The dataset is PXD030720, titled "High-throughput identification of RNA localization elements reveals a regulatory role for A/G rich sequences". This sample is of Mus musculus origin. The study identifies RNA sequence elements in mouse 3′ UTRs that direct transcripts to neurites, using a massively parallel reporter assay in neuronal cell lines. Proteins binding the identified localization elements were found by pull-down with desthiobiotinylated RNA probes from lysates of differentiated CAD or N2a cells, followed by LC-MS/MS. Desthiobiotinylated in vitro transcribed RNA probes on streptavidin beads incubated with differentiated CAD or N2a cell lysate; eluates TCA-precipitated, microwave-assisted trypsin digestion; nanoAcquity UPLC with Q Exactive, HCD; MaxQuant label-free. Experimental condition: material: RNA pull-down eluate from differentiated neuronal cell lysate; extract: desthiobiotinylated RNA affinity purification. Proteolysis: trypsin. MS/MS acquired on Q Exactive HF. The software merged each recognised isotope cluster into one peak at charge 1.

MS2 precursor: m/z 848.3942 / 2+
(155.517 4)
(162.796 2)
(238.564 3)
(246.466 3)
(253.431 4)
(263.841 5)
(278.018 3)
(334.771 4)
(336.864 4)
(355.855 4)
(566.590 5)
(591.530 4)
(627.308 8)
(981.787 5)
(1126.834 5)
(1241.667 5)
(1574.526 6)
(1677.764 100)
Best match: QPQEEEEAKPEPER
Assignment confidence: 0.60
Measured neutral mass: 1694.774 Da
Peaks accounted for:
y5	627.308